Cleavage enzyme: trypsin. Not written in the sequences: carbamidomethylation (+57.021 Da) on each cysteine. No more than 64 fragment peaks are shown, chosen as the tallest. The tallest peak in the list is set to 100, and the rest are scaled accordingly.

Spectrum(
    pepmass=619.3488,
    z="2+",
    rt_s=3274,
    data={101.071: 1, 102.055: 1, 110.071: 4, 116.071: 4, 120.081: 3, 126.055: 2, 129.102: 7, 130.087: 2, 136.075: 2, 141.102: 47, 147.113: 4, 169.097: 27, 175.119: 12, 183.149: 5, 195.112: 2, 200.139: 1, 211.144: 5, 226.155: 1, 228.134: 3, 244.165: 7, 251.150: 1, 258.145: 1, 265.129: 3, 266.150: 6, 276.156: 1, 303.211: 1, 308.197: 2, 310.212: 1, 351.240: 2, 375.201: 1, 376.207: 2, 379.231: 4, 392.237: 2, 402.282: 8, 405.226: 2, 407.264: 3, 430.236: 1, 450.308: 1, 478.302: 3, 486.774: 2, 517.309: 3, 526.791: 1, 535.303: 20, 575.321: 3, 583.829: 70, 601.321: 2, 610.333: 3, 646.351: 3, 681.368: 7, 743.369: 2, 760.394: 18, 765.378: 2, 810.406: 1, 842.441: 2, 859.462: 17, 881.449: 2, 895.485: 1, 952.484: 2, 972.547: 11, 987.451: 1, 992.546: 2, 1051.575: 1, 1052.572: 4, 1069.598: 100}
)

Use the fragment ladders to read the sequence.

The precursor's neutral mass is 1236.683 Da, given m/z 619.3488 and charge 2+.

For the y series, read from the C-terminus and start from water plus a proton (19.018):
y1 175.119: +156.101 = R
y2 303.211: +128.092 = K
y3 402.282: +99.071 = V
y4 517.309: +115.027 = D
y5 646.351: +129.042 = E
y6 760.394: +114.043 = N
y7 859.462: +99.068 = V
y8 972.547: +113.085 = L/I
y9 1069.598: +97.051 = P
What is left from the last y ion to MH+: 168.09 = maybe A + P; order not shown

b fragments, read from the N-terminus, starting with one proton (1.007):
b2 169.097: +168.090 = maybe A + P; order not shown
b3 266.150: +97.053 = P
b4 379.231: +113.081 = L/I
b5 478.302: +99.071 = V

These steps get as far as [168.090 Da]PLVNEDVKR, leaving the gaps open. Leu and Ile weigh the same, so both are written L.

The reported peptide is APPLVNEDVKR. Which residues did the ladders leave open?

Gap 168.090 -> AP (168.090)
Its calculated mass is 1236.683 Da, and the precursor gives 1236.683.

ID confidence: 0.99
Labelled peaks: 102.055 Imm-E, 141.102 a(2), 169.097 b(2), 175.119 y(1), 183.149 internal PL-CO, 195.112 internal PP, 211.144 internal PL, 266.150 b(3), 303.211 y(2), 308.197 internal PPL, 310.212 internal PLV, 351.240 a(4), 379.231 b(4), 402.282 y(3), 407.264 internal PPLV, 430.236 y(7)++, 450.308 a(5), 478.302 b(5), 486.774 y(8)++, 517.309 y(4), 526.791 y(9)-NH3++, 535.303 y(9)++, 575.321 b(6)-NH3, 583.829 y(10)++, 646.351 y(5), 743.369 y(6)-NH3, 760.394 y(6), 842.441 y(7)-NH3, 859.462 y(7), 972.547 y(8), 1052.572 y(9)-NH3, 1069.598 y(9)